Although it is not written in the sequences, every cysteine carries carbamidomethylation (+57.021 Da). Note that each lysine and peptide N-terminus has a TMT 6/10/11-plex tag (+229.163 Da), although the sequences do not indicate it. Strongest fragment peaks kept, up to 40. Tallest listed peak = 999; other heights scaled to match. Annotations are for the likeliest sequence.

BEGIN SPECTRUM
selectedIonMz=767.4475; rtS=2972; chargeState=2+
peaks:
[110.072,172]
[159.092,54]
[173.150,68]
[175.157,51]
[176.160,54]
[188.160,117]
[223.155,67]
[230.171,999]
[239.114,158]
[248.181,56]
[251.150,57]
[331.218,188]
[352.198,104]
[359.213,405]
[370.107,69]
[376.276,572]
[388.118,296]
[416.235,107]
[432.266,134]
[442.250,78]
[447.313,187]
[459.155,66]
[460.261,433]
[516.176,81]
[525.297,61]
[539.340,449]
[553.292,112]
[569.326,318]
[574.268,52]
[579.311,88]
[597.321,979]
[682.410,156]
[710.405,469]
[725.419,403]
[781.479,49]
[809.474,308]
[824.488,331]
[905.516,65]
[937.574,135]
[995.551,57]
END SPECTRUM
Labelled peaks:
y1: 376.276
y2: 539.340
y3: 725.419
y4: 824.488
y5: 937.574
b1: 359.213
b2: 460.261
b3: 597.321
b4: 710.405
b5: 809.474
b6: 995.551
b2-H2O: 442.250
b3-H2O: 579.311
a1: 331.218
a2: 432.266
a3: 569.326
a4: 682.410
a5: 781.479
internal-HI-CO: 223.155
internal-TH: 239.114
internal-HI: 251.150
internal-THI: 352.198
imm. H: 110.072
imm. W: 159.092
intact tag: 230.171
Candidate peptides: {"ETHIVWYK": "almost certain, 99%"}
Mods: only the fixed ones | Cleavages seen: 7 of 7 | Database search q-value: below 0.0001 | Protein's organism: Mus musculus

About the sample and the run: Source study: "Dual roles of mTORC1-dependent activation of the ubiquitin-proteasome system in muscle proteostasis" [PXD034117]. Taxonomy: Mus musculus. Experimental condition: material: skeletal muscle. The digesting enzyme was trypsin. The experiment used Q Exactive HF as its mass spectrometer.